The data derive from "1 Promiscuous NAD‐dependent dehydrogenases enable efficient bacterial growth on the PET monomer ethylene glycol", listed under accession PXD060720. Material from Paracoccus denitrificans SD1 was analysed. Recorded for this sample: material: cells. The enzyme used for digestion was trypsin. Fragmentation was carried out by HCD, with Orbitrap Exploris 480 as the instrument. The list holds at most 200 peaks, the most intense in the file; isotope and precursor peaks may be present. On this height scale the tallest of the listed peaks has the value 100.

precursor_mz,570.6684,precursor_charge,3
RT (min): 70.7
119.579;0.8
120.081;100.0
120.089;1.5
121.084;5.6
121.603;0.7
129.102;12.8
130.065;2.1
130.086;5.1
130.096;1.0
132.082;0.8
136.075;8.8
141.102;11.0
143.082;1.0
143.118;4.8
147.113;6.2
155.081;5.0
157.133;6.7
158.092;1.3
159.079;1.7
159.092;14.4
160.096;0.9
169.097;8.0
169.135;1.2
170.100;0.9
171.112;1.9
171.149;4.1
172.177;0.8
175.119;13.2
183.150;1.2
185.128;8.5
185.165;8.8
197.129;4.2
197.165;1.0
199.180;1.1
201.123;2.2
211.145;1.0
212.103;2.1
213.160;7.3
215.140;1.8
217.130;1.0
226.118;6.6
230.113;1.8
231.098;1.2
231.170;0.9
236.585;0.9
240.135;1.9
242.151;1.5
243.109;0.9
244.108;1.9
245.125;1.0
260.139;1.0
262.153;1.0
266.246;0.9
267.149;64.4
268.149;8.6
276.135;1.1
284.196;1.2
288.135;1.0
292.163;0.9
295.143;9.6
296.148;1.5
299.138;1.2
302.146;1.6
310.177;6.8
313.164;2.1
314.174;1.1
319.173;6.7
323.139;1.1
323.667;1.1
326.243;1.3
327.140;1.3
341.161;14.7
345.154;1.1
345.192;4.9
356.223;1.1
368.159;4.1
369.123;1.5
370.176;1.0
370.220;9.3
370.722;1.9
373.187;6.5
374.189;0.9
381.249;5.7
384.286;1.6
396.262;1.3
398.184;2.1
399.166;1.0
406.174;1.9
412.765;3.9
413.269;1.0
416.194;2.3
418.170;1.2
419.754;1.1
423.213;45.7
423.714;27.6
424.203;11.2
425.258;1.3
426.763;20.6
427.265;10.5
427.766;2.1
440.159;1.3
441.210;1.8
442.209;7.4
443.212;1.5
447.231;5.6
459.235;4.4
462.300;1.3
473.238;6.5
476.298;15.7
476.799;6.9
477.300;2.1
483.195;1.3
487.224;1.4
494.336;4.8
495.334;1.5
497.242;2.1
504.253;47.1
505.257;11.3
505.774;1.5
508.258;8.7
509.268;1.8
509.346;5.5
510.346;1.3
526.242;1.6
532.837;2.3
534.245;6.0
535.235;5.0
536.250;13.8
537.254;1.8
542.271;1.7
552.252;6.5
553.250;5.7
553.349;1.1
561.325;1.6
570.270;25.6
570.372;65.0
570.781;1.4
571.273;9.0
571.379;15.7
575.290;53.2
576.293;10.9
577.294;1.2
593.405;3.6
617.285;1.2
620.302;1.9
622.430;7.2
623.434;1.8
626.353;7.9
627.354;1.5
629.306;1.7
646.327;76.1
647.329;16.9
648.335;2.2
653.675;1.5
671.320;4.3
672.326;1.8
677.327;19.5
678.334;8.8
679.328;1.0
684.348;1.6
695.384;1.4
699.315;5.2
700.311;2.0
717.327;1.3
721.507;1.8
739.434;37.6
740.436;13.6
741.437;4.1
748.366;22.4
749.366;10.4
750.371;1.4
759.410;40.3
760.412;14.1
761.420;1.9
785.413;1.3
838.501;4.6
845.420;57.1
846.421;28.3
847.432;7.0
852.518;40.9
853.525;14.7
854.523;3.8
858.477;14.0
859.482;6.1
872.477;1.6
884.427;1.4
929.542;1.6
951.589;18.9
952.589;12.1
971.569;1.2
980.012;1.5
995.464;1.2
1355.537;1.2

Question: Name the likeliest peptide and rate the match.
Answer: TEKPVALIVLAAGQGSR 99%

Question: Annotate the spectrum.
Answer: 646.327 y7 | 575.290 y6 | 504.253 y5 | 852.518 b8 | 759.410 y8 | 739.434 b7 | 426.763 b8++ | 951.589 b9 | 647.329 y7 M+1 | 476.298 b9++ | 853.525 b8 M+1 | 760.412 y8 M+1 | 858.477 y9 | 740.436 b7 M+1 | 175.119 y1 | 952.589 b9 M+1 | 505.257 y5 M+1 | 576.293 y6 M+1 | 427.265 b8++ M+1 | 370.220 b7++ | 626.353 b6 | 476.799 b9++ M+1 | 319.173 y3 | 859.482 y9 M+1 | 381.249 PVAL internal | 447.231 y4 | 494.336 PVALI internal | 741.437 b7 M+2 | 854.523 b8 M+2 | 593.405 PVALIV internal | 532.837 b10++ | 648.335 y7 M+2 | 477.300 b9++ M+2 | 427.766 b8++ M+2 | 761.420 y8 M+2 | 370.722 b7++ M+1 | 629.306 y7-NH3 | 302.146 y3-NH3 | 627.354 b6 M+1 | 487.224 y5-NH3 | 396.262 KPVA internal | 158.092 y1-NH3 | 326.243 LIV internal | 577.294 y6 M+2 | 971.569 y10 | 231.098 b2 | 284.196 VAL internal | 323.667 y7++ | 245.125 y2-NH3 | 262.153 y2 | 243.109 GQG internal
Likely also present: FFPAGFYYK, 2+, precursor 570.28. Ions: 147.113 y1 | 295.143 b2 | 310.177 y2 | 473.238 y3 | 677.327 y5 | 748.366 y6 | 845.420 y7